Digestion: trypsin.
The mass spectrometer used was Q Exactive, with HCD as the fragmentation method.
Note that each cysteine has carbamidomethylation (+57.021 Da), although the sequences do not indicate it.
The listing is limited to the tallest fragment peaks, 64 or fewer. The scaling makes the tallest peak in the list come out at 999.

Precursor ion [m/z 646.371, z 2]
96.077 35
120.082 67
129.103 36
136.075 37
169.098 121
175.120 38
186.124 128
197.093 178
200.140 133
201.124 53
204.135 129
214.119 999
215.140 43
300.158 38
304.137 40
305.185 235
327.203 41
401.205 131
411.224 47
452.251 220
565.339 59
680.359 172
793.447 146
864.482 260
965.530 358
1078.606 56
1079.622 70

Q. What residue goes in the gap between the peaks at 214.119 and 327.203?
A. The gap is 113.084, which matches leucine or isoleucine (L/I), residue mass 113.084.

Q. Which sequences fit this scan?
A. VNITAIDIFTGK (0.99)

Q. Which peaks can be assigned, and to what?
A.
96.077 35 ?
120.082 67 imm F
129.103 36 y1-H2O
136.075 37 ?
169.098 121 ?
175.120 38 ?
186.124 128 a2
197.093 178 b2-NH3
200.140 133 ?
201.124 53 ?
204.135 129 y2
214.119 999 b2
215.140 43 int. IT
300.158 38 int. AID
304.137 40 ?
305.185 235 y3
327.203 41 b3
401.205 131 int. TAID
411.224 47 b4-NH3
452.251 220 y4
565.339 59 y5
680.359 172 y6
793.447 146 y7
864.482 260 y8
965.530 358 y9
1078.606 56 y10
1079.622 70 ?